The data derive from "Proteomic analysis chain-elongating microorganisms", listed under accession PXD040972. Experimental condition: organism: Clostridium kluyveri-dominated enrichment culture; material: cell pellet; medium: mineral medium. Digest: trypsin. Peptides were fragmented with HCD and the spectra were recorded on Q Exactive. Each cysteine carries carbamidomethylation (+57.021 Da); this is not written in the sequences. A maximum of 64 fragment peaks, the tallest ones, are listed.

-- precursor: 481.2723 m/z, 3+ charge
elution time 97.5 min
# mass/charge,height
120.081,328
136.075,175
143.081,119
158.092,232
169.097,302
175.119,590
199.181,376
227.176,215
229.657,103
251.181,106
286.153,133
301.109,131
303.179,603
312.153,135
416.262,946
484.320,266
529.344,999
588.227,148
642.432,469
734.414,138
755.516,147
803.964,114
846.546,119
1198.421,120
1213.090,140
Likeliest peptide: AAENSDVLILIGAR (very high, 99%)
Modifications: none
Elemental formula: C62H108N18O21
Theoretical neutral mass: 1440.7936 Da
Share of listed intensity explained: 70%
Residues the ladder does not order: E3-D6, G12-A13
Ions assigned: 143.081 (b2), 158.092 (y1-NH3), 175.119 (y1), 199.181 (internal-LI-CO), 227.176 (internal-LI), 286.153 (y3-NH3), 303.179 (y3), 416.262 (y4), 529.344 (y5), 588.227 (b6), 642.432 (y6), 755.516 (y7)